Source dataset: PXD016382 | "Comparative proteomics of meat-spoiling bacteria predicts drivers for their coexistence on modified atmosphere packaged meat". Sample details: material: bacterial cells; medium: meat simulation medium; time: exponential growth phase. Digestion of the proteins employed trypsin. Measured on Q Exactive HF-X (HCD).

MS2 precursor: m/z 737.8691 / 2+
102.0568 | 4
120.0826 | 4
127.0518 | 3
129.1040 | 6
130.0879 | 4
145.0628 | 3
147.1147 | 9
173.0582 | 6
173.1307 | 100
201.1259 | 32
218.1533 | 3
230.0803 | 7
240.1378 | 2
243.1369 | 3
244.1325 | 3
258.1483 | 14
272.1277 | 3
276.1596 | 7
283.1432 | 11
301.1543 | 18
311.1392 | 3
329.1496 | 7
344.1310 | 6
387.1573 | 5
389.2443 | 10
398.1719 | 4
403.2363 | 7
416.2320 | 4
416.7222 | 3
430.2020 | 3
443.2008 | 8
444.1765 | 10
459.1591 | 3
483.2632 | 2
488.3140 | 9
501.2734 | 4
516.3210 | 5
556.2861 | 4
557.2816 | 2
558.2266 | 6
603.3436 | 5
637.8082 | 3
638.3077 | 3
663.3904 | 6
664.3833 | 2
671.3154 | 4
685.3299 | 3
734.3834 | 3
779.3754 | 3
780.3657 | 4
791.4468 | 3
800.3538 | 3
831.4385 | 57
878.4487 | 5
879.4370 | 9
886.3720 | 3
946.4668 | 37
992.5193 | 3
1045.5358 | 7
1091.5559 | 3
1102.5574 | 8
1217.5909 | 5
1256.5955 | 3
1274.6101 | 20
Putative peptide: SLGN(deam)GVDPMDVIEK
Assignment confidence: 0.99
PTMs: deamidation on N4 | Precursor error: +14.6 ppm | Explained intensity: 74% | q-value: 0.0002 | Precursor neutral mass: 1473.724 Da
Peak annotations:
ion	m/z
y(1)	147.1147
y(2)	276.1596
y(3)	389.2443
y(4)	488.3140
y(5)	603.3436
y(6)	734.3834
y(7)	831.4385
y(8)	946.4668
y(9)	1045.5358
y(10)	1102.5574
y(11)	1217.5909
y(12)	1274.6101
y(12)²⁺	637.8082
b(2)	201.1259
b(3)	258.1483
b(5)	430.2020
y(1)-H2O	129.1040
y(1)-NH3	130.0879
y(12)-H2O	1256.5955
b(3)-H2O	240.1378
a(2)	173.1307
int GN(deam)-CO	145.0628
int GN(deam)	173.0582
int GN(deam)G	230.0803
int IE	243.1369
int N(deam)GV	272.1277
int GN(deam)GV	329.1496
int DPM	344.1310
int N(deam)GVD	387.1573
int VDPM	443.2008
int DPMD	459.1591
int PMDVI	556.2861
int PMDVIE	685.3299
imm. E	102.0568
y(12)²⁺+i	638.3077